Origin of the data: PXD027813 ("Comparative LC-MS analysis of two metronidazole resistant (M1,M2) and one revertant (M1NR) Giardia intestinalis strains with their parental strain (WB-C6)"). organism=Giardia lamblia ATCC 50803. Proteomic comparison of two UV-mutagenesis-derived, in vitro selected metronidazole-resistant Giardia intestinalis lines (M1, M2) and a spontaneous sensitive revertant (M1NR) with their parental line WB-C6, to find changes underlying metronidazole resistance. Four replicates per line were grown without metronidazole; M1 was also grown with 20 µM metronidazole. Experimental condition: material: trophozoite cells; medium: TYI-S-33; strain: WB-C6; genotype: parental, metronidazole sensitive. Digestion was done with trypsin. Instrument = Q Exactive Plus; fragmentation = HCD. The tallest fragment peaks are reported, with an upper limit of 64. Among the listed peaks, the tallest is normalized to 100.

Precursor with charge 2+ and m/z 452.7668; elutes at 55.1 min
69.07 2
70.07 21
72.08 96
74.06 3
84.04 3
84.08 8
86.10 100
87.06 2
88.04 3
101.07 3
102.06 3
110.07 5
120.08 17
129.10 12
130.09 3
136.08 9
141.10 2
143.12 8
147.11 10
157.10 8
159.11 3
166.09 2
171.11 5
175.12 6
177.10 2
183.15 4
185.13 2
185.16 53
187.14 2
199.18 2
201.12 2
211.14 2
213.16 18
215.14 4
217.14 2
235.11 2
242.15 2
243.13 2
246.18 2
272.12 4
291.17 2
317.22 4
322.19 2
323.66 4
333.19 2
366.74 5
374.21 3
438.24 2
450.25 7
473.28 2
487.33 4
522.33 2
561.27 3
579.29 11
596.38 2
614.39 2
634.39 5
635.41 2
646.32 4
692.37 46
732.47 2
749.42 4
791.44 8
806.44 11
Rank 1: IVLEQFR - 99%
Modifications: none
Elemental formula: C42H69N11O11
Calculated monoisotopic mass: 903.5178 Da
Error: +1.4 ppm
Bond coverage: 6 of 6
From protein: Kinase, NEK (GL50803_005489, A8B355)
Protein positions: 173-179
Residues the ladder does not order: none
Labelled peaks: y1 = 175.12, y2 = 322.19, y3 = 450.25, y4 = 579.29, y5 = 692.37, y6 = 791.44, b2 = 213.16, a2 = 185.16, int. LE-CO = 215.14, int. LE = 243.13, immonium V = 72.08, immonium E-H2O = 84.04, immonium L/I = 86.10, immonium Q = 101.07, immonium E = 102.06, immonium F = 120.08